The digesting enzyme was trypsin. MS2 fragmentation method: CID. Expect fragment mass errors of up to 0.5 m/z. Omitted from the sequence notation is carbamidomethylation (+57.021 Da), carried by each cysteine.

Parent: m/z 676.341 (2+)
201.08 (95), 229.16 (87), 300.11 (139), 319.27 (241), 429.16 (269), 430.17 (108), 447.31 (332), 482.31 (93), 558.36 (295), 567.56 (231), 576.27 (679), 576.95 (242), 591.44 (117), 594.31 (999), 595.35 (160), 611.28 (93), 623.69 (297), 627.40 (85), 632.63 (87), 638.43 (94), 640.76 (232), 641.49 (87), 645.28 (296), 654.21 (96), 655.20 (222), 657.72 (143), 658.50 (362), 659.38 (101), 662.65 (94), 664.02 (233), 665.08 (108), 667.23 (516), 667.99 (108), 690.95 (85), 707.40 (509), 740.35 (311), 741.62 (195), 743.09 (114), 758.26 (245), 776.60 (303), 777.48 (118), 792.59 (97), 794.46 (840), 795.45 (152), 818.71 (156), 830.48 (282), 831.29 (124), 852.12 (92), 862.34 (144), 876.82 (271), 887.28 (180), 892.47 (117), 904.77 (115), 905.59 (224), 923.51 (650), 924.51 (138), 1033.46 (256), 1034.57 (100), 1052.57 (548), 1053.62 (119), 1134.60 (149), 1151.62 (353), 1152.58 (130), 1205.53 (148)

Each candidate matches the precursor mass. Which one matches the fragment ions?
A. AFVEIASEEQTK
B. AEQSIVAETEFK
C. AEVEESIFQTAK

Chosen: C (AEVEESIFQTAK).

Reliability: 99%
Annotation:
m/z 594.31: y(5)
m/z 794.46: y(7)
m/z 576.27: y(10)++
m/z 923.51: y(8)
m/z 1052.57: y(9)
m/z 667.23: precursor-H2O++
m/z 707.40: y(6)
m/z 1151.62: y(10)
m/z 447.31: y(4)
m/z 740.35: b(7)-H2O
m/z 645.28: b(6)
m/z 558.36: b(5)
m/z 429.16: b(4)
m/z 1033.46: b(9)
m/z 758.26: b(7)
m/z 319.27: y(3)
m/z 905.59: b(8) or y(8)-H2O
m/z 595.35: y(5) isotope
m/z 795.45: y(7) isotope
m/z 1134.60: b(10)
m/z 1205.53: b(11)
m/z 300.11: b(3)
m/z 924.51: y(8) isotope
m/z 1152.58: y(10) isotope
m/z 1053.62: y(9) isotope
m/z 430.17: b(4) isotope
m/z 201.08: b(2)